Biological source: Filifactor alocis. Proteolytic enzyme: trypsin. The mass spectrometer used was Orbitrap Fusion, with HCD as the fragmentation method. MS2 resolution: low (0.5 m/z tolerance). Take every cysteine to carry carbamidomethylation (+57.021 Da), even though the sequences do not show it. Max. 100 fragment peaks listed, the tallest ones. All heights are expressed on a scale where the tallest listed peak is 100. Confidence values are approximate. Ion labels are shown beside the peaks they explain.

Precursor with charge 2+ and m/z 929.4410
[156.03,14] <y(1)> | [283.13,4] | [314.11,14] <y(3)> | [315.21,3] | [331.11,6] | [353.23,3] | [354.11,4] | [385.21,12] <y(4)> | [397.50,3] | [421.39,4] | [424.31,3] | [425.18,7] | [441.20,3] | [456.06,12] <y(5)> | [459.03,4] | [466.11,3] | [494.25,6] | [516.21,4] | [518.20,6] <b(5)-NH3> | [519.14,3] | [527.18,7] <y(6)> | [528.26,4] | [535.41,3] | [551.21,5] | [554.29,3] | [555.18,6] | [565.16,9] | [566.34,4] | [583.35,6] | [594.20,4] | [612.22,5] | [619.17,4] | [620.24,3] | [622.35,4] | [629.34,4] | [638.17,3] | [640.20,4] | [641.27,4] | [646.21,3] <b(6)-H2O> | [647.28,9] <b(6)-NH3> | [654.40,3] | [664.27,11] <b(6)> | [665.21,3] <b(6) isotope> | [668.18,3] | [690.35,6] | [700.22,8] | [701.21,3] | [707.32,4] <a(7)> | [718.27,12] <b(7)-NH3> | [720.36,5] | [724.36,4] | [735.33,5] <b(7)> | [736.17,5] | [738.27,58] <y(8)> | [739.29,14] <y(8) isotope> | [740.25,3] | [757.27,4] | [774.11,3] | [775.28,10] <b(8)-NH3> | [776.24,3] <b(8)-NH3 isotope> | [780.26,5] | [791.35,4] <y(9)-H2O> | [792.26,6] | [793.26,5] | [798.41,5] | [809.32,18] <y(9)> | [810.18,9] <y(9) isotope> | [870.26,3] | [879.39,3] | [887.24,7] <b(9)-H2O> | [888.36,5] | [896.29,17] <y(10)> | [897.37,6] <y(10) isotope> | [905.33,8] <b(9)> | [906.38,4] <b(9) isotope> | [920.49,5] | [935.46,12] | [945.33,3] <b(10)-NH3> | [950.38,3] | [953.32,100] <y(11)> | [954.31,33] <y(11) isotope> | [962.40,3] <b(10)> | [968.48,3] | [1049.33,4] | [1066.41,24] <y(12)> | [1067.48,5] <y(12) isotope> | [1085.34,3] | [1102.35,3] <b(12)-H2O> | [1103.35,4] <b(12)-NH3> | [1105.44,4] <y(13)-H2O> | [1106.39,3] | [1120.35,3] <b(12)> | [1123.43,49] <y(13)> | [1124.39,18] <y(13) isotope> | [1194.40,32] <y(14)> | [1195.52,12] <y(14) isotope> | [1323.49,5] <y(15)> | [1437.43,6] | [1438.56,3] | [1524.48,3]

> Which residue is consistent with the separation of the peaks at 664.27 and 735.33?
A residue mass of 71.04, that of alanine (A), matches the observed gap of 71.06.

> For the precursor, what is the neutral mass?
1856.867 Da, the result of (m/z minus 1.00728) times 2.

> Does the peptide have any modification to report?
The answer is no.

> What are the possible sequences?
GLYSNEAGIGSAPNAAASAH [firm]

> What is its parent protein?
Amino acid carrier protein (agcS, D6GQT9), residues 270 to 289.

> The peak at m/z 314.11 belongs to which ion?
The peak at m/z 314.11 is assigned to y(3), which represents the last 3 residues (SAH), charge 1+.

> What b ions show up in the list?
b6, b7, b9, b10 and b12.